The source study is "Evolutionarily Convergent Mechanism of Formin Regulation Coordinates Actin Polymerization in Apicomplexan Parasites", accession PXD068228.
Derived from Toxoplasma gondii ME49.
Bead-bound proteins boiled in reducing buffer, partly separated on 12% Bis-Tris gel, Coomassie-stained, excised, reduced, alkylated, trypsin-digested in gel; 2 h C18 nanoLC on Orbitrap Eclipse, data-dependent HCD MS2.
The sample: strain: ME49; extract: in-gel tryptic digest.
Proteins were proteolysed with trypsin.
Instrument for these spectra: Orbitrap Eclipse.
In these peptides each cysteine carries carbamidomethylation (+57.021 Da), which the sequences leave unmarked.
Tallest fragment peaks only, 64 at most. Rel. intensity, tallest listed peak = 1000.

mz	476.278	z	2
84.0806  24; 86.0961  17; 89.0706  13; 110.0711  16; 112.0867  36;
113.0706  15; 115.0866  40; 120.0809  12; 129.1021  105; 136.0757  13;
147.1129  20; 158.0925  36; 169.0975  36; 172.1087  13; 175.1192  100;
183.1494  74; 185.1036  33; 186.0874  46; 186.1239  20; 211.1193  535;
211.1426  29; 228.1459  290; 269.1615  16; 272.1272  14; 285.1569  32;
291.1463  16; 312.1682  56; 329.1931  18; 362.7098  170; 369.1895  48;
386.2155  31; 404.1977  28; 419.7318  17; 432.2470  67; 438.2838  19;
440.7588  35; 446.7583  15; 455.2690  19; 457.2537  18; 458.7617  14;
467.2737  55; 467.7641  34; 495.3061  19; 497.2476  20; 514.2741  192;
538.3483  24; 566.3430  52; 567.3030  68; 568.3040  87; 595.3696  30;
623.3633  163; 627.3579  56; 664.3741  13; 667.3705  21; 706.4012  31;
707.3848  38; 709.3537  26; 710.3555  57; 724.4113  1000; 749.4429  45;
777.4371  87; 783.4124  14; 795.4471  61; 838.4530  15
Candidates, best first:
#1 ARPIGAGPGR - 0.99
Modified residues: none
Chemical formula: C40H70N16O11
Explained intensity: 79%
Backbone bonds with an ion: 8 of 9
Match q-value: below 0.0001
Protein: Domain K-type RNA binding proteins family protein (TGME49_235930, A0A125YQ54)
Protein positions: 436-445
Precursor neutral mass: 950.541 Da
Stretches of unproven order: P8-G9
Explained peaks:
mz,ion
724.4113,y8
211.1193,b2-NH3
228.1459,b2
514.2741,y6
362.7098,y8++
623.3633,b7
175.1192,y1
777.4371,b9
183.1494,internal PI-CO
432.2470,y9-NH3++
312.1682,y3-NH3
627.3579,y7
467.2737,precursor-H2O++
566.3430,b6
369.1895,y4-NH3
186.0874,internal GAG
749.4429,a9
707.3848,y8-NH3
112.0867,Imm-R-NH3
158.0925,y1-NH3
440.7588,y9++
467.7641,precursor-NH3++
386.2155,y4
595.3696,a7
211.1426,internal PI
538.3483,a6
497.2476,y6-NH3
495.3061,b5
438.2838,b4
457.2537,y5
329.1931,y3
86.0961,Imm-L/I